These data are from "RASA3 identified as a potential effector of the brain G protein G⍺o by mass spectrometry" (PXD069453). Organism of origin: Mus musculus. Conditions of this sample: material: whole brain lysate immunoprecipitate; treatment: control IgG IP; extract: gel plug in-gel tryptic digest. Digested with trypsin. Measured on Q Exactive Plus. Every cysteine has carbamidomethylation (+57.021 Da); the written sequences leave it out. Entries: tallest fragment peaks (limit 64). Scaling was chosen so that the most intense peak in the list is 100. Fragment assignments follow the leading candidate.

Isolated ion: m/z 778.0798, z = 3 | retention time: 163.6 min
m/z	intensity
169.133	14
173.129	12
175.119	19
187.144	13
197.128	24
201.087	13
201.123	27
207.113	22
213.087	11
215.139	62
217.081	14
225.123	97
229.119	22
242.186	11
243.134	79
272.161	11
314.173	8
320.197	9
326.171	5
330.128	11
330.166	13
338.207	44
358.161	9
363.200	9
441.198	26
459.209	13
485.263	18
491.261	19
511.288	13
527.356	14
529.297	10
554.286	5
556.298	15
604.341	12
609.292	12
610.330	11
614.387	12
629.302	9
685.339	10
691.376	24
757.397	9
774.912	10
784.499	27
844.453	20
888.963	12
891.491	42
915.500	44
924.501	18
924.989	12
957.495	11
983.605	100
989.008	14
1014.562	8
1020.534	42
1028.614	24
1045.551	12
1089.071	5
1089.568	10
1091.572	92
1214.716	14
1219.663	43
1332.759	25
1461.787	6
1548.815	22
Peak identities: int. SL-28 at 173.129, y1 at 175.119, int. EA at 201.087, int. SL at 201.123, a2 at 215.139, int. SE at 217.081, b2-18 at 225.123, int. EV at 229.119, int. LK at 242.186, b2 at 243.134, int. LEA at 314.173, int. EAE at 330.128, int. SLE at 330.166, b3-18 at 338.207, y3 at 363.200, b4 at 485.263, y4 at 491.261, b5 at 556.298, y5 at 604.341, y11^2 at 610.330, b6 at 685.339, y6 at 691.376, y14^2 at 774.912, y16^2 at 888.963, y8 at 891.491, y17^2 at 924.501, y18^2 at 989.008, y9 at 1020.534, y19^2 at 1045.551, y20^2 at 1089.071, y20^2 isotope at 1089.568, y10 at 1091.572, y11 at 1219.663, y12 at 1332.759, y13 at 1461.787, y14 at 1548.815
Matches:
* [Acetyl]-LSLEAEVSELKAELSSLQTSR - 0.90
PTMs: acetylation on the N-terminus; Theoretical neutral mass: 2331.2169 Da; Precursor error: +0.3 ppm; Share of listed intensity explained: 64%; Protein: Myosin-14 (Myh14, Q6URW6); Taxon: Mus musculus; Neutral mass: 2331.218 Da; Stretches of unproven order: L14-S15, T19-S20